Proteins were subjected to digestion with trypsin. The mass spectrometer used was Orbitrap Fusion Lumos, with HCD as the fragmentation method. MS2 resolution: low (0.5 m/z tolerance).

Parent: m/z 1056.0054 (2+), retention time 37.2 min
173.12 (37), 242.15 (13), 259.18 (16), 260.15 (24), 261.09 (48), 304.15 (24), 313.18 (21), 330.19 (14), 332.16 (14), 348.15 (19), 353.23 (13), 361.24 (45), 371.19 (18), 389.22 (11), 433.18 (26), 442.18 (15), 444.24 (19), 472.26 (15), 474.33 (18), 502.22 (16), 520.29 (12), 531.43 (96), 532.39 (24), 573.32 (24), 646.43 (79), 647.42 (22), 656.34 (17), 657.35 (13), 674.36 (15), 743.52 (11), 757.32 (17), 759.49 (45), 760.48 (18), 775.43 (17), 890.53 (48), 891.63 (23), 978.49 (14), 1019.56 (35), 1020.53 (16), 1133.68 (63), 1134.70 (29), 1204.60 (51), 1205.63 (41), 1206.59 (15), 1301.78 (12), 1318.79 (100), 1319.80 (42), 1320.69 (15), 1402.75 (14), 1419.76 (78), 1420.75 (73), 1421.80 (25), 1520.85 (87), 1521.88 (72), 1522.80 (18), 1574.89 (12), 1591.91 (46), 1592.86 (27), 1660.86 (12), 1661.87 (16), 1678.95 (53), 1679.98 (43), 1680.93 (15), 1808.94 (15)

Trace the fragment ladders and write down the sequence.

The 2+ precursor ion, m/z 1056.0054, has neutral mass 2109.996 Da.

We read the y series from the C-terminus, starting from water plus a proton (19.018):
y2 260.15: +241.13 = a gap, perhaps K/Q + L/I
y3 361.24: +101.09 = T
y4 474.33: +113.09 = L/I
y5 531.43: +57.10 = G
y6 646.43: +115.00 = D
y7 759.49: +113.06 = L/I
y8 890.53: +131.04 = M
y9 1019.56: +129.03 = E
y10 1133.68: +114.12 = N
y11 1204.60: +70.92 = A
y12 1318.79: +114.19 = N
y13 1419.76: +100.97 = T
y14 1520.85: +101.09 = T
y15 1591.91: +71.06 = A
y16 1678.95: +87.04 = S
Step from the final y ion to the whole peptide (MH+): 432.05 = unidentified residues

b series, read from the N-terminus, starting from a proton (1.007):
b2 173.12: +172.11 = a gap, perhaps A + T, or D + G
b3 304.15: +131.03 = M
b4 433.18: +129.03 = E
b5 520.29: +87.11 = S
b? 978.49: +458.20 = unidentified residues

Combined: <172.11>MESATTNANEMLDGLT<241.13>. These steps give only the mass of each gap. Leu and Ile weigh the same, so both are written L.

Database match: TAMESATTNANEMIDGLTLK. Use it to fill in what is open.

172.11 = TA (calculated 172.085)
241.13 = LK (calculated 241.179)
Calculated mass 2109.992 Da; observed 2109.996 Da.

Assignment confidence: 99%
Marked peaks:
* 173.12 = b2
* 242.15 = y2-H2O
* 260.15 = y2
* 304.15 = b3
* 361.24 = y3
* 433.18 = b4
* 474.33 = y4
* 502.22 = b5-H2O
* 520.29 = b5
* 531.43 = y5
* 532.39 = y5 iso1
* 573.32 = b6-H2O
* 646.43 = y6
* 647.42 = y6 iso1
* 674.36 = b7-H2O
* 759.49 = y7
* 760.48 = y7 iso1
* 775.43 = b8-H2O
* 890.53 = y8
* 891.63 = y8 iso1
* 978.49 = b10
* 1019.56 = y9
* 1020.53 = y9 iso1
* 1133.68 = y10
* 1134.70 = y10 iso1
* 1204.60 = y11
* 1205.63 = y11 iso1
* 1318.79 = y12
* 1319.80 = y12 iso1
* 1402.75 = y13-NH3
* 1419.76 = y13
* 1420.75 = y13 iso1
* 1520.85 = y14
* 1521.88 = y14 iso1
* 1574.89 = y15-NH3
* 1591.91 = y15
* 1592.86 = y15 iso1
* 1660.86 = y16-H2O
* 1661.87 = y16-NH3
* 1678.95 = y16
* 1679.98 = y16 iso1